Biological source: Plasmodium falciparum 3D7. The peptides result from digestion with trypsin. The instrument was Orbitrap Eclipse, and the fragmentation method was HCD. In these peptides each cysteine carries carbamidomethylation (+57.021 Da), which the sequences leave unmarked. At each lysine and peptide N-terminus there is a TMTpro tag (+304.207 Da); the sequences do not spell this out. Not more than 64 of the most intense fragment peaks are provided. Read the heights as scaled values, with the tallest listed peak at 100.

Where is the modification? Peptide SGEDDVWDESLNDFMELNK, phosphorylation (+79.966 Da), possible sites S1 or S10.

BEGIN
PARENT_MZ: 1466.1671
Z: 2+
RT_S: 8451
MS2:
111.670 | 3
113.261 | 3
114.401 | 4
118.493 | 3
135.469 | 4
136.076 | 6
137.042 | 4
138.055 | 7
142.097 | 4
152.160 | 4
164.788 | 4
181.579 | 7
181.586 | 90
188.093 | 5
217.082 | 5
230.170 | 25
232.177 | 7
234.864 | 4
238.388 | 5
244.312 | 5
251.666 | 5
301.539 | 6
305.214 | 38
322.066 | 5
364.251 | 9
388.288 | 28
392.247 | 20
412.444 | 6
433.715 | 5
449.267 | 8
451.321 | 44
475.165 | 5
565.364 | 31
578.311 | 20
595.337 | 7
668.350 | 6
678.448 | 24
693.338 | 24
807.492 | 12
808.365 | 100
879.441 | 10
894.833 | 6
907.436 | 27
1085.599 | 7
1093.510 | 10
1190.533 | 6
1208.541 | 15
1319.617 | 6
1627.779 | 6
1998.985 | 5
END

For b(4) at 693.338, b(5) at 808.365 and b(6) at 907.436, S10 gives a match and placement on S1 gives none. The peptide is SGEDDVWDES[+79.9663]LNDFMELNK, with the modification on S10.

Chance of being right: 99%
Identified fragments: b(5) at 808.365, y(1) at 451.321, cleaved tag at 305.214, y(2) at 565.364, b(6) at 907.436, y(3) at 678.448, b(4) at 693.338, b(1) at 392.247, b(3) at 578.311, b(8) at 1208.541, y(4) at 807.492, b(7) at 1093.510, a(6) at 879.441, a(1) at 364.251, b(2) at 449.267, y(6) at 1085.599, b(8)-H2O at 1190.533